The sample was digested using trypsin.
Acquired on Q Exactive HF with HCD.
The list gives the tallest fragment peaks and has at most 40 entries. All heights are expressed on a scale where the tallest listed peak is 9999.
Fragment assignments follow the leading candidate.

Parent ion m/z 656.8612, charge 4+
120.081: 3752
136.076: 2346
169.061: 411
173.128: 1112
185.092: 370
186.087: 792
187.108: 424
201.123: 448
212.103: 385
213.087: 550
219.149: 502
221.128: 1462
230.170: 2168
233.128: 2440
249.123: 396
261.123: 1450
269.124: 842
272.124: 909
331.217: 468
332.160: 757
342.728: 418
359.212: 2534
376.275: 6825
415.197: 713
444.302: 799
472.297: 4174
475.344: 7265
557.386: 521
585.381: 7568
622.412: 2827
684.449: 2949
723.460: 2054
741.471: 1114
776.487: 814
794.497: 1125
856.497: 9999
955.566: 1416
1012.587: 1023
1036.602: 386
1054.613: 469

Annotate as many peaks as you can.
y1 +K(tmt) 376.28
y2 +V 475.34
y3 +F 622.41
y4 +T 723.46
y5 +A 794.50
y7 +PY 1054.61
b1 +(tmt)-E 359.21
b2 +I 472.30
b3 +L 585.38
b4 +V 684.45
b5 +G 741.47
b6 +D 856.50
b7 +V 955.57
b8 +G 1012.59
y5-H2O 776.49
y7-H2O 1036.60
a1 331.22
a2 444.30
a3 557.39
int(TV-CO) 173.13
int(DP-CO) 185.09
int(GQ) 186.09
int(TV) 201.12
int(DP) 213.09
int(TF-CO) 221.13
int(PY-CO) 233.13
int(TF) 249.12
int(PY) 261.12
int(VGD) 272.12
int(PYA) 332.16
immonium F 120.08
immonium Y 136.08
whole tag 230.17

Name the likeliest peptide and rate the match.
(tmt)-EILVGDVGQTVDDPYATFVK(tmt)
Confidence in the match: secure

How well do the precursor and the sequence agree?
The calculated m/z is 656.8610, so the error is +0.2 ppm.